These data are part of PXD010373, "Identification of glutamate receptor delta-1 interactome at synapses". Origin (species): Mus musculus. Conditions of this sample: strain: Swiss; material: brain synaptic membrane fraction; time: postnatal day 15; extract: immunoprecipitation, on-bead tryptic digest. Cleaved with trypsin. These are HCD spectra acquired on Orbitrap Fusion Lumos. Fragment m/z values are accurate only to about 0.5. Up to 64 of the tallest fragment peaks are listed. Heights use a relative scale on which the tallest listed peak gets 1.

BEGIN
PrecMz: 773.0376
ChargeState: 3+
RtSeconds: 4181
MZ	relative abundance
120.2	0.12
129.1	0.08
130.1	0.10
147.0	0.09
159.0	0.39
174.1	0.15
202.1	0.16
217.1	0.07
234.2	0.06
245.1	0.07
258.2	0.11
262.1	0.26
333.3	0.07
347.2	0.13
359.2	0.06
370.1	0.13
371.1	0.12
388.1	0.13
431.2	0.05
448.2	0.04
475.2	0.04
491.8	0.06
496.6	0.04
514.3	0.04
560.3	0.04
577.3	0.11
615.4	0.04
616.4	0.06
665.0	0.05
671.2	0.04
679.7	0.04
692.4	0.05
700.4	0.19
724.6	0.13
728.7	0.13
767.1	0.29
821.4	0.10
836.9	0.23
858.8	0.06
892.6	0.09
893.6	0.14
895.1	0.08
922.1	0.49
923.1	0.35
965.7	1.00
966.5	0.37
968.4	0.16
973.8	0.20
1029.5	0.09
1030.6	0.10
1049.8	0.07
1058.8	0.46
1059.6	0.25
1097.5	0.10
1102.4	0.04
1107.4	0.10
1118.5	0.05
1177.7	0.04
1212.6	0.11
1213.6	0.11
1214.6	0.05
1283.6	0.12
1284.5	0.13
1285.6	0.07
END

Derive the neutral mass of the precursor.
2316.091 Da [(m/z − 1.00728) × 3].

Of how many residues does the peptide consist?
19 residues long.

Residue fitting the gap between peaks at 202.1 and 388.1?
The observed gap, 186.0, agrees with the residue mass of tryptophan (W), 186.1.

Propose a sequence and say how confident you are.
NSWSGIEDYFHHLDRELAK
Estimated probability: 99%
Runners-up: -

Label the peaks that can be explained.
147.0 [y1], 616.4 [y5], 1118.5 [y9], 836.9 [y13++], 893.6 [y14++], 922.1 [y15++], 965.7 [y16++], 1058.8 [y17++], 1102.4 [y18++], 202.1 [b2], 388.1 [b3], 475.2 [b4], 724.6 [b18+++], 129.1 [y1-H2O], 130.1 [y1-NH3], 370.1 [b3-H2O], 514.3 [b5-H2O], 174.1 [a2], 767.1 [p-H2O+++], 120.2 [imm F], 159.0 [imm W]

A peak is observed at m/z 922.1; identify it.
Identity of m/z 922.1: y15++ - the last 15 residues (GIEDYFHHLDRELAK), charge 2+.

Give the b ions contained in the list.
b2, b3, b4 and b18.

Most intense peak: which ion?
Ion y16++ is the peak at m/z 965.7: the last 16 residues (SGIEDYFHHLDRELAK), charge 2+.

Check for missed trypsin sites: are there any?
No cut occurred after R15, so the count is 1.